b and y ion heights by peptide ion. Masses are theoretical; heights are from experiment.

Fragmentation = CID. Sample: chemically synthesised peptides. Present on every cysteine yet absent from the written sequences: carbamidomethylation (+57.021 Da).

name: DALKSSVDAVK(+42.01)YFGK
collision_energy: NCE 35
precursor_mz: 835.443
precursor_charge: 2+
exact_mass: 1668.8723
ions:
- [300.155, 4, "b3"]
- [351.203, 9, "y3"]
- [428.250, 5, "b4"]
- [514.266, 29, "y4"]
- [515.282, 16, "b5"]
- [578.814, 3, "b11(2+)"]
- [602.314, 2, "b6"]
- [660.346, 1, "b12(2+)"]
- [684.372, 38, "y5"]
- [685.869, 41, "y12(2+)"]
- [701.383, 10, "b7"]
- [733.880, 3, "b13(2+)"]
- [742.411, 20, "y13(2+)"]
- [762.391, 1, "b14(2+)"]
- [777.930, 21, "y14(2+)"]
- [783.440, 13, "y6"]
- [816.410, 19, "b8"]
- [854.477, 42, "y7"]
- [887.447, 3, "b9"]
- [969.504, 52, "y8"]
- [986.515, 12, "b10"]
- [1068.572, 17, "y9"]
- [1155.604, 41, "y10"]
- [1156.621, 26, "b11"]
- [1242.636, 100, "y11"]
- [1319.684, 10, "b12"]
- [1370.731, 11, "y12"]
- [1466.753, 7, "b13"]
- [1483.816, 1, "y13"]
- [1523.774, 4, "b14"]

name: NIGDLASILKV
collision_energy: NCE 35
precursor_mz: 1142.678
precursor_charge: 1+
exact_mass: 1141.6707
ions:
- [359.265, 6, "y3"]
- [400.183, 13, "b4"]
- [472.349, 10, "y4"]
- [513.267, 21, "b5"]
- [559.381, 45, "y5"]
- [584.304, 25, "b6"]
- [630.419, 27, "y6"]
- [671.336, 35, "b7"]
- [743.503, 100, "y7"]
- [784.420, 69, "b8"]
- [858.529, 11, "y8"]
- [897.504, 83, "b9"]
- [915.551, 45, "y9"]
- [1025.599, 32, "b10"]
- [1028.635, 15, "y10"]

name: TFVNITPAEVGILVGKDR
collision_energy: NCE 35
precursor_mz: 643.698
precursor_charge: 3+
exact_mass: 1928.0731
ions:
- [249.123, 15, "b2"]
- [348.192, 6, "b3"]
- [462.235, 3, "b4"]
- [575.319, 12, "b5"]
- [627.364, 17, "y12(2+)"]
- [676.366, 1, "b6"]
- [677.888, 46, "y13(2+)"]
- [734.430, 24, "y14(2+)"]
- [791.452, 67, "y15(2+)"]
- [840.986, 100, "y16(2+)"]

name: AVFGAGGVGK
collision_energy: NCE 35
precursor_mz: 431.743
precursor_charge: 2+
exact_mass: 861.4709
ions:
- [171.113, 25, "b2"]
- [204.134, 4, "y2"]
- [273.156, 6, "y7(2+)"]
- [318.181, 10, "b3"]
- [346.690, 60, "y8(2+)"]
- [360.224, 2, "y4"]
- [375.203, 4, "b4"]
- [396.224, 2, "y9(2+)"]
- [417.246, 10, "y5"]
- [446.240, 6, "b5"]
- [488.283, 5, "y6"]
- [503.261, 2, "b6"]
- [545.304, 24, "y7"]
- [659.351, 5, "b8"]
- [692.373, 100, "y8"]
- [716.373, 1, "b9"]